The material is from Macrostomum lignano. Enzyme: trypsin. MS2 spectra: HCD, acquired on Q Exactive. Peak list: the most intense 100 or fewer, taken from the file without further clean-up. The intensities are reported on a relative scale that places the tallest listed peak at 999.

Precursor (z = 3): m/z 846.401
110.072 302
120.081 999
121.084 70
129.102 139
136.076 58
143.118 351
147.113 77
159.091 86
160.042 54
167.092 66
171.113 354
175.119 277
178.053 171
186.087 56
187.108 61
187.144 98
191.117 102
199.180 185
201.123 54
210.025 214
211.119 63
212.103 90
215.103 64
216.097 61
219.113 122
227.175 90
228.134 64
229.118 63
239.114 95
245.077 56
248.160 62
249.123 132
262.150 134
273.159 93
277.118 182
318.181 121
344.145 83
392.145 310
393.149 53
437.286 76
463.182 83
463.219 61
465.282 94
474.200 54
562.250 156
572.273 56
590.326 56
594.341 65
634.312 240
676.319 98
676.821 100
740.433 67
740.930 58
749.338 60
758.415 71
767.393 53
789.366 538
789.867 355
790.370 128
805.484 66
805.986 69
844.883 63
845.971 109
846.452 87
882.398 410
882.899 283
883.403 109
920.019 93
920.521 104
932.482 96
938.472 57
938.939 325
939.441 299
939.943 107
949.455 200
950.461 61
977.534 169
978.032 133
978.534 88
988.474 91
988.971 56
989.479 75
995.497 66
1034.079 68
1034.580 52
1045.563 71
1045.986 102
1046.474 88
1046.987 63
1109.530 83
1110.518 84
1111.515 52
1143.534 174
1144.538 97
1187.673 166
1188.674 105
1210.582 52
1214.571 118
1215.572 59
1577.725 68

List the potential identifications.
#1 VAFEDVLGEPEHAH[Carbamidomethyl]SIDC[Carbamidomethyl]LWR, 90%

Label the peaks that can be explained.
imm(H) at 110.072; imm(F) at 120.081; imm(F) isotope at 121.084; a2 at 143.118; imm(W) at 159.091; b2 at 171.113; y1 at 175.119; internal DV-CO at 187.108; internal AF-CO at 191.117; internal SI at 201.123; internal DV at 215.103; internal AF at 219.113; internal ID at 229.118; internal ED at 245.077; internal FE-CO at 249.123; internal FE at 277.118; b3 at 318.181; internal EDV at 344.145; internal FED at 392.145; internal FED isotope at 393.149; internal AFED at 463.182; b5 at 562.250; y8^2+ at 572.273; y4 at 634.312; y10^2+ at 676.319; y10^2+ isotope at 676.821; y5 at 749.338; y12^2+ at 789.366; y12^2+ isotope at 789.867; y12^2+ 2nd isotope at 790.370; y14^2+ at 882.398; y14^2+ isotope at 882.899; y14^2+ 2nd isotope at 883.403; y15^2+ at 938.939; y15^2+ isotope at 939.441; y15^2+ 2nd isotope at 939.943; y7 at 949.455; y7 isotope at 950.461; y16^2+ at 988.474; y16^2+ isotope at 988.971; y16^2+ 2nd isotope at 989.479; y17^2+ at 1045.986; y18^2+ at 1110.518; y8 at 1143.534; y8 isotope at 1144.538; y9 at 1214.571; y9 isotope at 1215.572; y12 at 1577.725

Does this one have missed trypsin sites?
Zero.

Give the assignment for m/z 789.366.
At m/z 789.366 the ion is y12^2+, which denotes the last 12 residues (PEHAHSIDCLWR), charge 2+.

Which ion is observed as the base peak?
m/z 120.081 is identified as imm(F), representing the immonium ion of phenylalanine.

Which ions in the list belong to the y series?
y1, y4, y5, y7, y8, y9, y10, y12, y14, y15, y16, y17 and y18.